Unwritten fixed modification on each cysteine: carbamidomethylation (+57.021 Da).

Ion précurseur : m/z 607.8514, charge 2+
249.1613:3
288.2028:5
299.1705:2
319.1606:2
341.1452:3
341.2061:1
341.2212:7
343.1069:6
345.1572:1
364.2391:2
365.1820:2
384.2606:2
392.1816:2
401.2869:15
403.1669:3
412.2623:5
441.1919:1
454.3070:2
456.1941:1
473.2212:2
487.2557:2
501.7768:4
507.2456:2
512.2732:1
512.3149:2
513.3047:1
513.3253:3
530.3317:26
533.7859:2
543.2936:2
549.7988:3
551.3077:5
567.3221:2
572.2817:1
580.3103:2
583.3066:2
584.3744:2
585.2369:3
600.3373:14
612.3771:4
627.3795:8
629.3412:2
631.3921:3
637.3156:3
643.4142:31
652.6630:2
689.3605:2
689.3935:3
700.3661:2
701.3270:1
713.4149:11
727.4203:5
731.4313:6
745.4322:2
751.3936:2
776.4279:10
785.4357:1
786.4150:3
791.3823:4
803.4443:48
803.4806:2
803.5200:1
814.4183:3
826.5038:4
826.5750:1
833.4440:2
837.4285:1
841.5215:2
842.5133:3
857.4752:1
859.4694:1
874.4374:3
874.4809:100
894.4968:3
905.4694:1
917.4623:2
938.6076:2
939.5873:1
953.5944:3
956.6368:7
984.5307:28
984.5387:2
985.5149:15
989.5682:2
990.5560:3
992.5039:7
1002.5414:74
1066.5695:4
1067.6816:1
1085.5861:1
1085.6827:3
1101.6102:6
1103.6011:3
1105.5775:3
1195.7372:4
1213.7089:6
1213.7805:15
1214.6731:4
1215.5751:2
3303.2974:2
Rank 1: IVQACLELLR
Confidence in the match: more likely than not
Runners-up: IVQACLEILR (less likely)
Fragment matches for the first candidate: 288.2028 = y2; 401.2869 = y3; 530.3317 = y4; 643.4142 = y5; 803.4443 = y6; 874.4809 = y7; 1002.5414 = y8; 501.7768 = y8++; 1101.6102 = y9; 551.3077 = y9++; 341.2212 = b3; 572.2817 = b5; 814.4183 = b7; 384.2606 = y3-NH3; 512.3149 = y4-H2O; 513.3047 = y4-NH3; 785.4357 = y6-H2O; 786.4150 = y6-NH3; 984.5307 = y8-H2O; 985.5149 = y8-NH3; 299.1705 = internal VQA; 345.1572 = internal ACL; 403.1669 = internal CLE; 473.2212 = internal QACL

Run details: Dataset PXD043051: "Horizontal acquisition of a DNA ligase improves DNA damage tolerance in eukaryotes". Source organism: Adineta vaga. Sample conditions: material: whole animal soluble protein extract. Cleaved with trypsin. Run on timsTOF Pro.